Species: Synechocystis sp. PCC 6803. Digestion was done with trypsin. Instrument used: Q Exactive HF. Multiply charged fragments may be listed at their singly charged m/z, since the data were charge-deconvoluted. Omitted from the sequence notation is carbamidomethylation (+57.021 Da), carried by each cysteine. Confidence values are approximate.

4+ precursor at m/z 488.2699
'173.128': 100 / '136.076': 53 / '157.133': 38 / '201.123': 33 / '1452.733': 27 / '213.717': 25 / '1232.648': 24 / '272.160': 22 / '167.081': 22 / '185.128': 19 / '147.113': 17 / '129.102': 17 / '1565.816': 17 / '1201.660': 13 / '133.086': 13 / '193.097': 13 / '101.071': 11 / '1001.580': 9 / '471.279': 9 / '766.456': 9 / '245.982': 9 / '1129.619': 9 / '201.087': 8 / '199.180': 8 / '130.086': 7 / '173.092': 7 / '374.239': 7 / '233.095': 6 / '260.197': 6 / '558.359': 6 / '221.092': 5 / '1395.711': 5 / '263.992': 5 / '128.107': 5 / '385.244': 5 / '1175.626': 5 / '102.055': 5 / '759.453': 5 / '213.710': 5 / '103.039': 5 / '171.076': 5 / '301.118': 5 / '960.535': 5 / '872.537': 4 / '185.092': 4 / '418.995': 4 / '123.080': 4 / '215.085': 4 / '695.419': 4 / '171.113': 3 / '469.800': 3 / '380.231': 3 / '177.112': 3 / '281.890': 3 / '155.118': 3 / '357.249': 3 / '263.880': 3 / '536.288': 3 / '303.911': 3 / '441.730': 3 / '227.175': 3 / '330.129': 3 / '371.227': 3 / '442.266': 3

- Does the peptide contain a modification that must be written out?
  The answer is no.

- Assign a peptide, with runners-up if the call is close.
  TVAIIGYGSQGHAHALNLK
Posterior probability: 99%

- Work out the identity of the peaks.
  y1 (147.11) | y2 (260.20) | y3 (374.24) | y5 (558.36) | y6 (695.42) | y7 (766.46) | y9 (960.54) | y11 (1175.63) | y12 (1232.65) | y13 (1395.71) | y14 (1452.73) | y15 (1565.82) | b2 (201.12) | b3 (272.16) | b4 (385.24) | y1-H2O (129.10) | y1-NH3 (130.09) | y10-NH3++ (536.29) | a2 (173.13) | a4 (357.25) | AI-CO internal (157.13) | VA internal (171.11) | AI internal (185.13) | GY-CO internal (193.10) | II-CO internal (199.18) | GY internal (221.09) | II internal (227.18) | imm. Q (101.07) | imm. Y (136.08)

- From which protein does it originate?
  Ketol-acid reductoisomerase (NADP(+)) (ilvC, P29107), residues 19 to 37.

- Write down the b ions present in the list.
  b2, b3 and b4.

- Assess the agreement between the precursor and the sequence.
  Theory gives m/z 488.2693; the error is then +1.1 ppm.

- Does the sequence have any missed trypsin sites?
  None.